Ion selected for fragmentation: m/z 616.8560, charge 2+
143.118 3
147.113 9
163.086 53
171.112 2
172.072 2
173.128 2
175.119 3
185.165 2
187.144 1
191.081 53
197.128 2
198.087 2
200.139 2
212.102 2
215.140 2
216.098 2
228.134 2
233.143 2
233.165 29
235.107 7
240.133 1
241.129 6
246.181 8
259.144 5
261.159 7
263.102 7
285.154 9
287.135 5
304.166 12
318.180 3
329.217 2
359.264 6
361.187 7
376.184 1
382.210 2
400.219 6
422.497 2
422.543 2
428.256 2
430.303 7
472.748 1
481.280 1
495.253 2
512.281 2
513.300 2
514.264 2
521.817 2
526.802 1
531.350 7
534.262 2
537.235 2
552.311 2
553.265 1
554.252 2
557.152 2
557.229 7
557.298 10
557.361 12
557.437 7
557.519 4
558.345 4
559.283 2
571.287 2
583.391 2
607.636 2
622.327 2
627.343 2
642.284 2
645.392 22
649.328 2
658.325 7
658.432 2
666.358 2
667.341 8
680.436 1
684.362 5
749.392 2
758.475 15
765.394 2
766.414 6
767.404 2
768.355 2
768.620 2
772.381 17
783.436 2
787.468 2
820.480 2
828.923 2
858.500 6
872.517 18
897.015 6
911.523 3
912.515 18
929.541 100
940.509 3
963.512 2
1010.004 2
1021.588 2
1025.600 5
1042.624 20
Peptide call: [Carbamyl]-FIGNLNTALVK
Probability correct: 0.85
Other candidates: [Carbamyl]-FIGNLNTAIVK (0.15)
I/L variants: identical fragment masses.
Modified residues: carbamylation on the N-terminus; Formula: C56H93N15O16; Monoisotopic mass: 1231.6925 Da; Share of listed intensity explained: 61%; Measured neutral mass: 1231.697 Da
Peak annotations for the first candidate: 143.118 (internal IG-CO); 147.113 (y1); 163.086 (a1); 171.112 (internal IG); 172.072 (internal GN); 191.081 (b1); 198.087 (internal NT-H2O); 200.139 (internal NL-CO); 216.098 (internal NT); 228.134 (internal NL); 246.181 (y2); 285.154 (internal IGN); 287.135 (internal NTA); 304.166 (b2); 359.264 (y3); 361.187 (b3); 400.219 (internal LNTA); 430.303 (y4); 513.300 (y10-NH3++); 521.817 (y10++); 531.350 (y5); 571.287 (b5-NH3); 645.392 (y6); 758.475 (y7); 872.517 (y8); 911.523 (y9-H2O); 912.515 (y9-NH3); 929.541 (y9); 1025.600 (y10-NH3); 1042.624 (y10)

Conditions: The sample was taken from Homo sapiens. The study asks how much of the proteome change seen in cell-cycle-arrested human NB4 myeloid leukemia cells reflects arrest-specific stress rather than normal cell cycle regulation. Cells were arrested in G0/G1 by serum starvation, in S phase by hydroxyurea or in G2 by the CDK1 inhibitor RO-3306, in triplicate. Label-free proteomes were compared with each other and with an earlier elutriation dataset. Conditions of this sample: strain: NB4; material: cells; medium: RPMI-1640; method: label-free nanoLC-MS/MS, Q Exactive, Top10 HCD. The method of fragmentation was HCD.